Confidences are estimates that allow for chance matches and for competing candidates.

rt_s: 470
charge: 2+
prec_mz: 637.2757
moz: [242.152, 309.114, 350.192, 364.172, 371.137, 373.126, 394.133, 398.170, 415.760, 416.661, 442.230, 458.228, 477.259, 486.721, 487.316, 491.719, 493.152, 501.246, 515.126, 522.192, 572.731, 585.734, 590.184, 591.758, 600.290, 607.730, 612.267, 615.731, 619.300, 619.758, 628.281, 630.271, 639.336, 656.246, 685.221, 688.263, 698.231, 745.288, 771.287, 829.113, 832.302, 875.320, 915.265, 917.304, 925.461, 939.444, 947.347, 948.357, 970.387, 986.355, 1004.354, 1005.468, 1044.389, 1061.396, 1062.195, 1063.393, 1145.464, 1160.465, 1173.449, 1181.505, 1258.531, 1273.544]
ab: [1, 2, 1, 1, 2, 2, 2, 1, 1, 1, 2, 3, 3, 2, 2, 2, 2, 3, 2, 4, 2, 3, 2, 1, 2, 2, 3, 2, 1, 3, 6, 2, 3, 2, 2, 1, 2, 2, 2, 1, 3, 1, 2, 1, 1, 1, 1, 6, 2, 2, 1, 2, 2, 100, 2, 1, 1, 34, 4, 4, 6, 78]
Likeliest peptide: LVGGDSDEHGC(cam)K (confidence 99%)
Modified residues: carbamidomethylation on C11 | Formula: C50H80N16O21S | Theoretical neutral mass: 1272.5405 Da | Error: -2.8 ppm | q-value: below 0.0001 | Taxon: Flavobacterium johnsoniae | Observed mass: 1272.537 Da | Order not shown by the fragments: E8-H9, G10-K12
Fragment ions:
m/z 364.172: y3
m/z 416.661: y7++
m/z 442.230: b5
m/z 522.192: y10-H2O++
m/z 612.267: y5-H2O
m/z 628.281: p-H2O++
m/z 630.271: y5
m/z 745.288: y6
m/z 947.347: y8
m/z 986.355: y9-H2O
m/z 1004.354: y9
m/z 1044.389: y10-NH3
m/z 1061.396: y10
m/z 1160.465: y11
m/z 1273.544: p

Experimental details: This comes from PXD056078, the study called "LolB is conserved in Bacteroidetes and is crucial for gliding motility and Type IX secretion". The sample analysed here came from Flavobacterium johnsoniae. Digestion was done with trypsin. Instrument: timsTOF Pro.